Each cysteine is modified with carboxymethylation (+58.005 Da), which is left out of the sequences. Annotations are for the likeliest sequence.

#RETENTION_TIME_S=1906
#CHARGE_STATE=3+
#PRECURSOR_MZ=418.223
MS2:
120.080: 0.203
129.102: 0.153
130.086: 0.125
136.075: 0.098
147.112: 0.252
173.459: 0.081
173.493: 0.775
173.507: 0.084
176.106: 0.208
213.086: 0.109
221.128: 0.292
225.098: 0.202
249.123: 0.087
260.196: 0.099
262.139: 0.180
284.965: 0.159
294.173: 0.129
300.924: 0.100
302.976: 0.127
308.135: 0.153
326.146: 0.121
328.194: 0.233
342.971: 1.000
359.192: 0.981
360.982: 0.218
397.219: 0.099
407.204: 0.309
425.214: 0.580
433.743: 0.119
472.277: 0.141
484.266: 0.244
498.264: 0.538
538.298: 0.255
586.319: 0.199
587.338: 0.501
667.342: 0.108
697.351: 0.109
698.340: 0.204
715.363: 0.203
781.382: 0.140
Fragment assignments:
y(1) +K: 147.112
y(2) +D: 262.139
y(3) +P: 359.192
y(4) +L: 472.277
y(5) +N: 586.319
y(6) +E: 715.363
b(2) +HS: 225.098
b(3) +T: 326.146
b(4) +V: 425.214
b(5) +L: 538.298
b(6) +E: 667.342
b(7) +N: 781.382
y(1)-H2O: 129.102
y(1)-NH3: 130.086
y(6)-H2O: 697.351
y(6)-NH3: 698.340
b(3)-H2O: 308.135
b(4)-H2O: 407.204
a(4): 397.219
internal-PD: 213.086
Candidate: HSTVLENLPDK (99%)
Formula: C54H89N15O19
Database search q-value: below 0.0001
Measured neutral mass: 1251.647 Da
Residues whose order the peaks leave open: H1-S2

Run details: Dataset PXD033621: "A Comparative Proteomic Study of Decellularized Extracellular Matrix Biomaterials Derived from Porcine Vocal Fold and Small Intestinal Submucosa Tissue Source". The sample was sourced from Sus scrofa. Experimental condition: material: vocal fold; treatment: native (not decellularized). Enzyme used for proteolysis: trypsin. MS used: Orbitrap Fusion.